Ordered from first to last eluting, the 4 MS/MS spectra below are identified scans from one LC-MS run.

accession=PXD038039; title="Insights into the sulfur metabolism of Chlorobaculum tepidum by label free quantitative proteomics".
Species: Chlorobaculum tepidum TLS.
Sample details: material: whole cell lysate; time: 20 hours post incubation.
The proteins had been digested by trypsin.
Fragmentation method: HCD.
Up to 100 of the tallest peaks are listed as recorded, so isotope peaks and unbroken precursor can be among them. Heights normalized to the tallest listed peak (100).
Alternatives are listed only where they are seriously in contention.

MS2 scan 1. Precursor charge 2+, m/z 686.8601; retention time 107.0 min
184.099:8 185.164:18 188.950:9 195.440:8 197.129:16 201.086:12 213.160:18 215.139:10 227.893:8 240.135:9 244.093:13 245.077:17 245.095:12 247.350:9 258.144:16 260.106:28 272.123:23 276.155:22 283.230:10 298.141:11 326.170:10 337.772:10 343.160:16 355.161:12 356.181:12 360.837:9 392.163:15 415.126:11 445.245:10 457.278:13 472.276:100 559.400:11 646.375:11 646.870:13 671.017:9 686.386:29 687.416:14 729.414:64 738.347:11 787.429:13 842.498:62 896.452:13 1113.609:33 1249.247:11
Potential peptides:
1. MQDGVIGSLPVEK	90%
Mods: none; Monoisotopic mass: 1371.7068 Da; Explained intensity: 55%; Precursor neutral mass: 1371.706 Da; Order taken from the database: M1-Q2, D3-V5, G7-L9, P10-V11, E12-K13
Peaks accounted for:
185.164,int VI-CO
197.129,int PV
213.160,int VI
244.093,int QD
258.144,y2-H2O
260.106,b2
272.123,int DGV
276.155,y2
326.170,int PVE
415.126,b4-NH3
472.276,y4
729.414,y7
842.498,y8
1113.609,y11

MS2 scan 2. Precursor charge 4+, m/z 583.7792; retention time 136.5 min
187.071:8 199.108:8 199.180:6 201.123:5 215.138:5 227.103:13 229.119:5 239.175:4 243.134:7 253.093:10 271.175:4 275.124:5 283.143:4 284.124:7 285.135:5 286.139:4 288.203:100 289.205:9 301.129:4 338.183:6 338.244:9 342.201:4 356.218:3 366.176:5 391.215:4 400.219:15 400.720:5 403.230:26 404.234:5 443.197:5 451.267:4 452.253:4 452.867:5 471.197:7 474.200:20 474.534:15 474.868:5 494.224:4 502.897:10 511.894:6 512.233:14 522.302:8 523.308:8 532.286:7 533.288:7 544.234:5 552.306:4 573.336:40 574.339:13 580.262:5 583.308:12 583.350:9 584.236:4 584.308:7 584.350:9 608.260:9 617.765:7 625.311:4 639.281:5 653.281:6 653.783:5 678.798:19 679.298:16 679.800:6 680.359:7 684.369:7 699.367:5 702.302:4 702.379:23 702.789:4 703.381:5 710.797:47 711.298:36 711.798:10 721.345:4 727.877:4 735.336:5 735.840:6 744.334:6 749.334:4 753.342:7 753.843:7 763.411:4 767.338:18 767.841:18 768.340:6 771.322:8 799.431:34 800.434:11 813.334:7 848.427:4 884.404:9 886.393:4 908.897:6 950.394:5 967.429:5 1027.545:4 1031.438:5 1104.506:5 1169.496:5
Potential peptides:
1. DAFHHYIM[Oxidation]HHDLPEGLDIR	99%
Mods: oxidation on M8; Monoisotopic mass: 2331.0855 Da; Explained intensity: 68%; Precursor neutral mass: 2331.088 Da; Order taken from the database: D1-A2, F3-H4, I18-R19
Peaks accounted for:
187.071,b2
199.108,int PE-CO
201.123,int DL-CO
227.103,int PE
229.119,int DL
253.093,int HD
271.175,y2-NH3
275.124,int HH
284.124,int PEG
285.135,int FH
286.139,int GLD
288.203,y2
289.205,y2 isotope
301.129,int HY
342.201,int LDI
366.176,int HDL
391.215,y7-H2O++
400.219,y7++
400.720,y7++ isotope
403.230,y3
404.234,y3 isotope
471.197,b4
474.200,b11+++
474.534,b11+++ isotope
474.868,b11+++ 2nd isotope
511.894,b12+++
512.233,int PEGLD
573.336,y5
574.339,y5 isotope
580.262,a5
608.260,b5
653.281,b10++
653.783,b10++ isotope
684.369,y6-H2O
702.379,y6
703.381,y6 isotope
710.797,b11++
711.298,b11++ isotope
711.798,b11++ 2nd isotope
767.338,b12++
767.841,b12++ isotope
768.340,b12++ 2nd isotope
771.322,b6
799.431,y7
800.434,y7 isotope
884.404,b7
908.897,b15++
1027.545,y9
1031.438,b8
1104.506,b9-CH4SO

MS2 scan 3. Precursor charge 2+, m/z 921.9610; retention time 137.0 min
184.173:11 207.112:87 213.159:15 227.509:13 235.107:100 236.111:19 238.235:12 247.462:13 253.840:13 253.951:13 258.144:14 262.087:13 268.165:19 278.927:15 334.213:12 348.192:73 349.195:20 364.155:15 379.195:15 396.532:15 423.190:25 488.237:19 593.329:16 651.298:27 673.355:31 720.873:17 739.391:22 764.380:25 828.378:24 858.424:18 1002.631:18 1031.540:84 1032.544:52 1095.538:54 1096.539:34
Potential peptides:
1. SFIVATEPGILYEM[Oxidation]EK	90%
Mods: oxidation on M14; Monoisotopic mass: 1841.9121 Da; Explained intensity: 74%; Precursor neutral mass: 1841.907 Da; Order taken from the database: S1-F2, V4-E7, P8-I10, L11-E13, M14-K16
Peaks accounted for:
207.112,a2
213.159,int IV
235.107,b2
236.111,b2 isotope
258.144,y2-H2O
268.165,int PGI
348.192,b3
349.195,b3 isotope
423.190,y3
488.237,y4-CH4SO
651.298,y5-CH4SO
673.355,int PGILYE
764.380,y6-CH4SO
828.378,y6
1031.540,y9-CH4SO
1032.544,y9-CH4SO isotope
1095.538,y9
1096.539,y9 isotope

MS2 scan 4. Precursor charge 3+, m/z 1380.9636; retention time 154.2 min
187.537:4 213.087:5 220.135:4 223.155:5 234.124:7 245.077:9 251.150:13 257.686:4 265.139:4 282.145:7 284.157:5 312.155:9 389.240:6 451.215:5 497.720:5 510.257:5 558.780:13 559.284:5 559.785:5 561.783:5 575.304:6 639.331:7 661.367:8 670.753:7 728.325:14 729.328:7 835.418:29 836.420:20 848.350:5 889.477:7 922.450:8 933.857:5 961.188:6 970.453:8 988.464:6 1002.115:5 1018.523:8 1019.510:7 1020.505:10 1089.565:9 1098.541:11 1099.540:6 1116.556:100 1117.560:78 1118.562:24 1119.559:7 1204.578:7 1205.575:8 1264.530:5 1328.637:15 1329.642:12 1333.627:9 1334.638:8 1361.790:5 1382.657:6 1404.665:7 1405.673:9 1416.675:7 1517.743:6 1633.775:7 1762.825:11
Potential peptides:
1. IHPDVVLDEADEALDEPNYNNFNTSPDPPSPYADLEK	90%
Mods: none; Monoisotopic mass: 4139.8760 Da; Explained intensity: 76%; Precursor neutral mass: 4139.869 Da; Order taken from the database: I1-H2, P3-V6, L7-D8, D15-S25, P26-D27, P31-Y32, A33-D34, L35-K37
Peaks accounted for:
213.087,int PD
223.155,a2
245.077,int DE
251.150,b2
282.145,int PPS
312.155,int PDV
389.240,y3
510.257,y9++
558.780,y10++
559.284,y10++ isotope
559.785,y10++ 2nd isotope
575.304,y5
639.331,int PDVVLD
661.367,b6
835.418,y7
836.420,y7 isotope
889.477,b8
922.450,y8
1018.523,b9
1019.510,y9
1089.565,b10
1098.541,y10-H2O
1099.540,y10-H2O isotope
1116.556,y10
1117.560,y10 isotope
1118.562,y10 2nd isotope
1119.559,y10 3rd isotope
1204.578,b11
1205.575,b11 isotope
1328.637,y12
1329.642,y12 isotope
1333.627,b12
1334.638,b12 isotope
1404.665,b13
1405.673,b13 isotope
1517.743,b14